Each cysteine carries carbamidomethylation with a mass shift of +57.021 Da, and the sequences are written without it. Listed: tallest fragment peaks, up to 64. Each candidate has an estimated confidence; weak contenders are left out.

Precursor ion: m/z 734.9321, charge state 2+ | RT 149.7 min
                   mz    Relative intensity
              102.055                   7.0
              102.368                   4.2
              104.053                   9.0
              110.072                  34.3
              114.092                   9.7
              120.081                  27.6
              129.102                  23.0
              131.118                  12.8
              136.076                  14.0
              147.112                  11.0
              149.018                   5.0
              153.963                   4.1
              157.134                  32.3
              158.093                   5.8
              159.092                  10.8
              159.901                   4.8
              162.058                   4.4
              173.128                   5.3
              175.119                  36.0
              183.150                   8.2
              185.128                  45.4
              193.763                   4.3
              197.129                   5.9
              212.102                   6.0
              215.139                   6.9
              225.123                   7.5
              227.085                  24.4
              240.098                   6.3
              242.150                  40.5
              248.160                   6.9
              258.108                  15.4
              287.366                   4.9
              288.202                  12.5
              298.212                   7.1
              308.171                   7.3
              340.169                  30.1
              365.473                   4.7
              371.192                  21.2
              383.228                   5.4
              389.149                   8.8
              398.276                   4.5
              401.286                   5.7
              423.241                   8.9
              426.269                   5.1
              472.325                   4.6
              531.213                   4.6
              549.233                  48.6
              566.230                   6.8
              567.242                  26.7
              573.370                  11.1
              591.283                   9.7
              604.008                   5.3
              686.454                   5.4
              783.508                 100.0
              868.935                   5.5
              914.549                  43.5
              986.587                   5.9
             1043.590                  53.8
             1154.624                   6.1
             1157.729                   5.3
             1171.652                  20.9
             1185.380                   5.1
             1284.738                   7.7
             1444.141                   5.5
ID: ALLQEMPLTALLR (near certain)
PTMs: none
Elemental formula: C66H117N17O18S
Monoisotopic mass: 1467.8483 Da
Mass error: +0.9 ppm
Bonds covered: 11 of 12
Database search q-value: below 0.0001
From protein: RNA-binding protein RO60 (RO60, P10155)
Position in protein: 271-283
Precursor neutral mass: 1467.850 Da
Order not fixed by the main ion series: A1-L2
Fragment annotation: 783.508 is y(7) | 1043.590 is y(9) | 185.128 is b(2) | 914.549 is y(8) | 242.150 is LQ internal | 175.119 is y(1) | 157.134 is a(2) | 371.192 is LQE internal | 1171.652 is y(10) | 258.108 is QE internal | 288.202 is y(2) | 573.370 is y(5) | 104.053 is imm M | 389.149 is QEM internal | 1284.738 is y(11) | 298.212 is b(3) | 102.055 is imm E | 215.139 is LT internal | 240.098 is QE-H2O internal | 1154.624 is y(10)-NH3 | 197.129 is LT-H2O internal | 158.093 is y(1)-NH3 | 401.286 is y(3) | 383.228 is PLTA internal | 686.454 is y(6) | 426.269 is b(4) | 472.325 is y(4) | 398.276 is a(4)

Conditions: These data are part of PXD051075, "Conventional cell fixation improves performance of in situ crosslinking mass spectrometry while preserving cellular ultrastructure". The study's record names Escherichia coli and Homo sapiens. Sample conditions: strain: A549; material: cells; treatment: 4% formaldehyde fixation + 0.1% Triton X-100 permeabilization; dose: 1 mM labeling reagent; time: 30 min labeling; medium: Ham's F-12K with 10% FBS. Proteolysis was carried out with trypsin. Peptides were fragmented with HCD and the spectra were recorded on Orbitrap Eclipse.